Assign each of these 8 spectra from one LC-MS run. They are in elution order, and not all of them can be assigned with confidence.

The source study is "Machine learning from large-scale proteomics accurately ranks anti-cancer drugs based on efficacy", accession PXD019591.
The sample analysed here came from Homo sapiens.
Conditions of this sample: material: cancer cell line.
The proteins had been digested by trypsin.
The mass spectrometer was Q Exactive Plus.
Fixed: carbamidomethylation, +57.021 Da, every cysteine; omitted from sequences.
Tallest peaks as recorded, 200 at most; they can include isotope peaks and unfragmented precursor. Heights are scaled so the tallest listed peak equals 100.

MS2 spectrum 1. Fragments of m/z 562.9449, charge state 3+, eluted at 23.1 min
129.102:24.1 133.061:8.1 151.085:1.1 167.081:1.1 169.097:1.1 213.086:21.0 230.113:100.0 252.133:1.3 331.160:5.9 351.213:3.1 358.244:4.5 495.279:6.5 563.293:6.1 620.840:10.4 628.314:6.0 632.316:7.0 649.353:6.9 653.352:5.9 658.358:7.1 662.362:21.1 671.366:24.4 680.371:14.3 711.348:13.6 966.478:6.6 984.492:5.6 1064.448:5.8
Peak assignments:
- 133.061: y1 +N
- 230.113: y2 +P
- 331.160: y3 +T
- 358.244: b3 +KTK
- 628.314: b11^2
- 213.086: y2-NH3
- 495.279: b9-H3PO4^2
- 680.371: b13-H3PO4^2
- 169.097: int. PA
- 351.213: int. PPR
- 563.293: int. PPRPD
Putative peptide: KTKPPRPDS(+79.97)PATTPN [fairly confident, 90%]

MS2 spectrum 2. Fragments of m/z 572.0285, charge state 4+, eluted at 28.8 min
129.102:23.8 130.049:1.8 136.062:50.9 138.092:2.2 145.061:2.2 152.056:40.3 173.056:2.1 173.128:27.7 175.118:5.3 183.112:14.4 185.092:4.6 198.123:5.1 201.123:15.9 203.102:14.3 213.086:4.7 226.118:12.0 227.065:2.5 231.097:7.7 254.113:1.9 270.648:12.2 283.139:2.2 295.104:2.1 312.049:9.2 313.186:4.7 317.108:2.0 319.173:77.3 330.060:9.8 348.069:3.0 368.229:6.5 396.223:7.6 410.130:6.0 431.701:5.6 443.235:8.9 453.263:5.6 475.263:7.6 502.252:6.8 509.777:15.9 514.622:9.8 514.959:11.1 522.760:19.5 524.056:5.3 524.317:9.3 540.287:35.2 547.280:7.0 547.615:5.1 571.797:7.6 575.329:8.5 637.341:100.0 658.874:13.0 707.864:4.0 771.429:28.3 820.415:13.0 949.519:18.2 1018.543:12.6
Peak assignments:
- 175.118: y1 +R
- 443.235: y4 +GPN
- 540.287: y5 +P
- 270.648: y5^2
- 637.341: y6 +P
- 319.173: y6^2
- 949.519: y9 +PSK
- 475.263: y9^2
- 707.864: y13^2
- 820.415: y15^2 +PQ
- 547.280: y15^3
- 201.123: b2 +VT
- 1018.543: y10-H3PO4
- 509.777: y10-H3PO4^2
- 658.874: y13-H3PO4^2
- 771.429: y15-H3PO4^2
- 183.112: b2-H2O
- 173.128: a2
- 145.061: int. GS
- 173.056: int. N(+0.98)G
- 185.092: int. SP
- 198.123: int. PQ-CO
- 203.102: int. TE-CO
- 213.086: int. TE-H2O
- 226.118: int. PQ
- 231.097: int. TE
- 283.139: int. PQG
- 313.186: int. PSK
- 317.108: int. N(+0.98)GGS
- 396.223: int. PQGI
- 524.317: int. PQGIK
- 547.615: y15^3 M+1
Putative peptide: VTEN(+0.98)GGSPQGIKS(+79.97)PSKPPGPNR [fairly confident, 90%]

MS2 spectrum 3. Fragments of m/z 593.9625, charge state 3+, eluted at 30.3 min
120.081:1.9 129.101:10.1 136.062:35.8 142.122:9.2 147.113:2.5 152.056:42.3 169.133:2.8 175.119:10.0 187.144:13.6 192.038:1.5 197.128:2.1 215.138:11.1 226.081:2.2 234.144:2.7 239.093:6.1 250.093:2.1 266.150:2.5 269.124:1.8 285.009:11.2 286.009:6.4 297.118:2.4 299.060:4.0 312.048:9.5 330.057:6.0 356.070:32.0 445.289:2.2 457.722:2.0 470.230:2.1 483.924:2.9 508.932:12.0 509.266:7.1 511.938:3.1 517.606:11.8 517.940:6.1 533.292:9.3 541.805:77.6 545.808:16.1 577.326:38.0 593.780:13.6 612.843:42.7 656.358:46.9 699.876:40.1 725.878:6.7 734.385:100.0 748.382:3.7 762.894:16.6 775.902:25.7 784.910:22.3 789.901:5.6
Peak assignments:
- 175.119: y1 +R
- 541.805: y9^2
- 577.326: y10^2 +A
- 612.843: y11^2 +A
- 656.358: y12^2 +S
- 699.876: y13^2 +S
- 215.138: b2 +LT
- 533.292: y9-NH3^2
- 734.385: y14-H3PO4^2
- 784.910: y15-H3PO4^2
- 197.128: b2-H2O
- 187.144: a2
Putative peptide: LTS(+79.97)SSAAPQRPISTQR [fairly confident, 95%]

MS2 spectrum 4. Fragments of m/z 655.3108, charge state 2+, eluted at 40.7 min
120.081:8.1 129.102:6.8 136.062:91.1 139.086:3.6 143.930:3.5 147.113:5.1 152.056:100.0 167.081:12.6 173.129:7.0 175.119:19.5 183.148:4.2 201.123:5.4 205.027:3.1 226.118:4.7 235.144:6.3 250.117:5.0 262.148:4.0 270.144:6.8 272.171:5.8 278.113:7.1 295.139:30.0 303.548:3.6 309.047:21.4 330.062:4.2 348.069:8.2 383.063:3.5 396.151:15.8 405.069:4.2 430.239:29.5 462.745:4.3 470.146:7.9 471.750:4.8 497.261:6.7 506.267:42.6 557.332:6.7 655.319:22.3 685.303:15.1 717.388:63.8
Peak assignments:
- 175.119: y1 +R
- 262.148: y2 +S
- 430.239: y4 +PA
- 717.388: y7 +SSL
- 471.750: y9^2 +PQ
- 201.123: b2 +SL
- 462.745: y9-H2O^2
- 506.267: y10-H3PO4^2
- 270.144: b3-H3PO4
- 173.129: a2
Putative peptide: SLS(+79.97)PQSSLPASR [confident, 99%]

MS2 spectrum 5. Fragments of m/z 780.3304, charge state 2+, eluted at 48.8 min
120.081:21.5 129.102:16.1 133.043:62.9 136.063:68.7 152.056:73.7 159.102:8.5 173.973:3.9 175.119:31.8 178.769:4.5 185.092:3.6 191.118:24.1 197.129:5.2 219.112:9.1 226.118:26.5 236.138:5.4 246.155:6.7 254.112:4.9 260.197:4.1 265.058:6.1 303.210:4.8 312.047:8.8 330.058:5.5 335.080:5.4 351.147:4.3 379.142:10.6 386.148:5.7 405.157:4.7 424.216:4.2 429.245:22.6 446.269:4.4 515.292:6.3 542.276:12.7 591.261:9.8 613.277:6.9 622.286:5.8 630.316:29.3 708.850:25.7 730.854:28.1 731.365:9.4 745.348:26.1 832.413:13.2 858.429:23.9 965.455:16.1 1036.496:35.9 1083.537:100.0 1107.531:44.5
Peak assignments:
- 175.119: y1 +R
- 246.155: y2 +A
- 446.269: y4 +TV
- 613.277: y5 +S(+79.97)
- 591.261: y10^2
- 219.112: b2 +AF
- 379.142: b3 +C
- 429.245: y4-NH3
- 515.292: y5-H3PO4
- 630.316: y6-H3PO4
- 745.348: y7-H3PO4
- 858.429: y8-H3PO4
- 1083.537: y10-H3PO4
- 542.276: y10-H3PO4^2
- 622.286: y11-H3PO4^2
- 191.118: a2
- 351.147: a3
- 226.118: int. PQ
- 386.148: int. CPQ
- 405.157: int. FCP
- 120.081: imm F
- 133.043: imm C(cam)
Putative peptide: AFCPQLDDS(+79.97)TVAR [fairly confident, 95%]

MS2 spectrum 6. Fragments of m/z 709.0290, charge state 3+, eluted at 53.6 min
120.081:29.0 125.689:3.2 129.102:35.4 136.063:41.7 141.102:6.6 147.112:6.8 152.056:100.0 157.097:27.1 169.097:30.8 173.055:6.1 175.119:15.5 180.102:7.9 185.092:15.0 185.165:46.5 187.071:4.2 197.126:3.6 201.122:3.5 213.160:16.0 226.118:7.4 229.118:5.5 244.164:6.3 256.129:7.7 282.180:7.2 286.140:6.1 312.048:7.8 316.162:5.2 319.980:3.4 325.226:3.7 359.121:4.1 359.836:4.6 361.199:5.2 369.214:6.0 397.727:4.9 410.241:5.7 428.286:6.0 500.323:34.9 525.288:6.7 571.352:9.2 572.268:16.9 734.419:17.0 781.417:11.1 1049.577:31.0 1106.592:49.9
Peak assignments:
- 147.112: y1 +K
- 500.323: y4 +PQK
- 571.352: y5 +A
- 734.419: y6 +Y
- 1049.577: y9 +PAF
- 525.288: y9^2
- 185.092: b2 +PS
- 129.102: y1-H2O
- 781.417: y15-H3PO4^2
- 157.097: a2
- 256.129: int. SPA
- 282.180: int. PAI
- 316.162: int. PAF
- 369.214: int. SPAI
- 120.081: imm F
Putative peptide: PSPAISVSVS(+79.97)APAFYAPQKK [tentative, 40%]; or PSPAISVS(+79.97)VSAPAFYAPQKK [doubtful, 25%]; or PSPAIS(+79.97)VSVSAPAFYAPQKK [doubtful, 25%]

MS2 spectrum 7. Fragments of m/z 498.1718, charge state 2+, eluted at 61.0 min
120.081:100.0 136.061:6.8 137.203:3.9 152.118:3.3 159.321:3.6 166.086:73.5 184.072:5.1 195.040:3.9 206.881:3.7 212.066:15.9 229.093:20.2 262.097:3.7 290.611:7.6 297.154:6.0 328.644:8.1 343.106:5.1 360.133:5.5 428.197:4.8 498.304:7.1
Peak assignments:
- 166.086: y1 +F
- 229.093: b2 +NN
- 360.133: b3 +M
- 212.066: b2-NH3
- 343.106: b3-NH3
- 120.081: imm F
Putative peptide: NNMTAS(+79.97)MF [doubtful, 35%]; or NNMT(+79.97)ASMF [doubtful, 15%]

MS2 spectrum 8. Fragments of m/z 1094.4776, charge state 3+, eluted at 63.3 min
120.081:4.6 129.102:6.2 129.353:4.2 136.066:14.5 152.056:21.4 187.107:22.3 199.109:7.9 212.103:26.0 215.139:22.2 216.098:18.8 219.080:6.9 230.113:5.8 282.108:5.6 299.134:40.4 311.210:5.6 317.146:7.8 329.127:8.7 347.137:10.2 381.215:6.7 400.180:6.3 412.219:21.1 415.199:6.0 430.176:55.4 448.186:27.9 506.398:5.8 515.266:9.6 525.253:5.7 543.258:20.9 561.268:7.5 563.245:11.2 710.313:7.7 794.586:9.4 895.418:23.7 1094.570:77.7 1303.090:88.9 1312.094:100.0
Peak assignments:
- 381.215: y3 +SFK
- 219.080: b2 +MS
- 347.137: b3 +Q
- 448.186: b4 +T
- 561.268: b5 +L
- 129.102: y1-H2O
- 895.418: y8-H3PO4
- 563.245: y10-H3PO4^2
- 1312.094: y24-H3PO4^2
- 329.127: b3-H2O
- 430.176: b4-H2O
- 543.258: b5-H2O
- 187.107: int. VS
- 199.109: int. PT
- 212.103: int. QT-H2O
- 215.139: int. TL
- 216.098: int. SQ
- 230.113: int. QT
- 299.134: int. SQT-H2O
- 317.146: int. SQT
- 400.180: int. PTSN
- 710.313: int. PTSNYF
- 120.081: imm F
Putative peptide: MSQTLPTSNYFTTVSESLADDSS(+79.97)SRDSFK [doubtful, 30%]; or MSQTLPTSNYFTTVSESLADDSSS(+79.97)RDSFK [doubtful, 30%]; or MSQTLPTSNYFTTVSESLADDS(+79.97)SSRDSFK [doubtful, 25%]; or MSQTLPTSNYFTTVSESLADDSSSRDS(+79.97)FK [doubtful, 5%]